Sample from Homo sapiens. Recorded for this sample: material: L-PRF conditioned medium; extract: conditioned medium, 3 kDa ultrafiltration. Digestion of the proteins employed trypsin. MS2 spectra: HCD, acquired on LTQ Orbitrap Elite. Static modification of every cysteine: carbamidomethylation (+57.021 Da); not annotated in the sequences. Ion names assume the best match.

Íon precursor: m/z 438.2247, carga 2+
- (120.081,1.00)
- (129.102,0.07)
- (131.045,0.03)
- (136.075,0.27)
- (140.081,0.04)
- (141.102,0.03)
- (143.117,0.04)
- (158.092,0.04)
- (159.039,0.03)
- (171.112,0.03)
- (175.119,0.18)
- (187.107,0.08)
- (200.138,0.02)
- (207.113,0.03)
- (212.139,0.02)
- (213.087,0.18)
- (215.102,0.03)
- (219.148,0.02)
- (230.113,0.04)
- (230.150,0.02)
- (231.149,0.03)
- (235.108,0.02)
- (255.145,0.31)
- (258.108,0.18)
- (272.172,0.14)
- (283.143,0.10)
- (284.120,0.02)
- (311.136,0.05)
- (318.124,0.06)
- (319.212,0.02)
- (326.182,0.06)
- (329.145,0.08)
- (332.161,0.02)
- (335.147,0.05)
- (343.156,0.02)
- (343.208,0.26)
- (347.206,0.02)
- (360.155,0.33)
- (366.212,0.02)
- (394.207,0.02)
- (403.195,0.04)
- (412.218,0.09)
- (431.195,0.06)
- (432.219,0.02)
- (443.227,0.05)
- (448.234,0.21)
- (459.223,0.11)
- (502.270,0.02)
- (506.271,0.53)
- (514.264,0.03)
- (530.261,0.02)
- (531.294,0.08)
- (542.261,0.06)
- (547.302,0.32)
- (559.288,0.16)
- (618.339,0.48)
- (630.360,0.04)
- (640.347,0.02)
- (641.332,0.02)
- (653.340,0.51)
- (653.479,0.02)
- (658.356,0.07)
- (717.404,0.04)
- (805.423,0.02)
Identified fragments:
175.119  y1 +R
335.147  y2 +C
448.234  y3 +L
547.302  y4 +V
618.339  y5 +A
717.404  y6 +V
159.039  b1 +(carb)-D
258.108  b2 +V
329.145  b3 +A
158.092  y1-NH3
318.124  y2-NH3
311.136  b3-H2O
131.045  a1
230.113  a2
Rank 1: (carb)-DVAVLCR
Assignment confidence: highly likely, 85%
Chemical formula: C35H62N12O12S; Monoisotopic mass: 874.4331 Da; Intensity explained: 25%; Bond coverage: 6 of 6; Protein: CD5 antigen-like (CD5L, O43866); Protein positions: 57-63; Neutral mass: 874.435 Da; Stretches of unproven order: none